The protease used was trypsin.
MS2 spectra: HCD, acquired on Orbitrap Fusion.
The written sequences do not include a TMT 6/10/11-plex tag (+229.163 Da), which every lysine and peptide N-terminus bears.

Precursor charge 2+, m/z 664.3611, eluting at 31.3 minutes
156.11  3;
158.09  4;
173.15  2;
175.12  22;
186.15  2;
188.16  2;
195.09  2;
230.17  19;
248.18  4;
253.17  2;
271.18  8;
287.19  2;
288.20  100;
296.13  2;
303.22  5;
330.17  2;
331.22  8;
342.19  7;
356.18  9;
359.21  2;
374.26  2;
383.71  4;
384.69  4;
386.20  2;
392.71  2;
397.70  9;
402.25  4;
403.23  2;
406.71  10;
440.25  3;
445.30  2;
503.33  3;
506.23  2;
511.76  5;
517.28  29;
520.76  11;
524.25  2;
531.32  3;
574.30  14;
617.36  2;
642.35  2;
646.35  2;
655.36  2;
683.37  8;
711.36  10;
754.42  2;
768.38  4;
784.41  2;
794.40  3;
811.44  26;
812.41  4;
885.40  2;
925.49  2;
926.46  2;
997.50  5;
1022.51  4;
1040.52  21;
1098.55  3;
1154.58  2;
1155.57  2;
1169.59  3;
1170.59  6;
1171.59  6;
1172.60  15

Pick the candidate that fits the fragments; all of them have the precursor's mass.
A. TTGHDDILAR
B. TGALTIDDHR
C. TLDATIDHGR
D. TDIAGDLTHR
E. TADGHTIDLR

The answer is TADGHTIDLR, option E.

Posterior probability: 99%
Assignments:
m/z 158.09: y1-NH3
m/z 175.12: y1
m/z 195.09: GH internal
m/z 230.17: cleaved tag
m/z 271.18: y2-NH3
m/z 288.20: y2
m/z 296.13: GHT internal
m/z 303.22: a1
m/z 330.17: TID internal
m/z 331.22: b1
m/z 356.18: b5++
m/z 374.26: a2
m/z 386.20: y3-NH3
m/z 397.70: b6-H2O++
m/z 402.25: b2
m/z 403.23: y3
m/z 406.71: b6++
m/z 511.76: b8-H2O++
m/z 517.28: b3
m/z 520.76: b8++
m/z 574.30: b4
m/z 617.36: y5
m/z 655.36: parent-H2O++
m/z 683.37: a5
m/z 711.36: b5
m/z 754.42: y6
m/z 784.41: a6
m/z 794.40: b6-H2O
m/z 811.44: y7
m/z 812.41: b6
m/z 925.49: b7
m/z 926.46: y8
m/z 997.50: y9
m/z 1022.51: b8-H2O
m/z 1040.52: b8